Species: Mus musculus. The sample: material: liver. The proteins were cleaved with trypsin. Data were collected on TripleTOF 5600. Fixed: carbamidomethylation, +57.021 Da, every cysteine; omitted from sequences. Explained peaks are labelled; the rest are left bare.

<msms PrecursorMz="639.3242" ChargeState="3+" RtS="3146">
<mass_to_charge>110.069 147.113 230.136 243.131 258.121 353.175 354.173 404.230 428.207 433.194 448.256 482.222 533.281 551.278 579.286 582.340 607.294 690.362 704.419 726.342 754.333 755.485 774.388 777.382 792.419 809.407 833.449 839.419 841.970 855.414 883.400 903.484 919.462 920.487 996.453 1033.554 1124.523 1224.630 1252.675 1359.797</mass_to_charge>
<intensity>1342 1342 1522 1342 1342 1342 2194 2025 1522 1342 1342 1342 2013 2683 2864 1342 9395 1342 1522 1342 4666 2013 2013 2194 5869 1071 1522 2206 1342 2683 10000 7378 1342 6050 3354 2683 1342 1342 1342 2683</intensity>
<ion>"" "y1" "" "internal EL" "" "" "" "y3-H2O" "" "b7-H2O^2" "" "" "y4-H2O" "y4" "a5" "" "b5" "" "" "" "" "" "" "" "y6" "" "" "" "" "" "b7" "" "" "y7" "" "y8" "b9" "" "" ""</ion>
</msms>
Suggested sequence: RFSSEFELQQLEQFK
Reliability: 90%
Chemical formula: C87H130N22O27; Theoretical neutral mass: 1914.9476 Da; Intensity explained: 47%; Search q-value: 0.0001; Organism: Mus musculus; Precursor neutral mass: 1914.951 Da; Order taken from the database: R1-E5, F6-E7, Q10-L11, E12-F14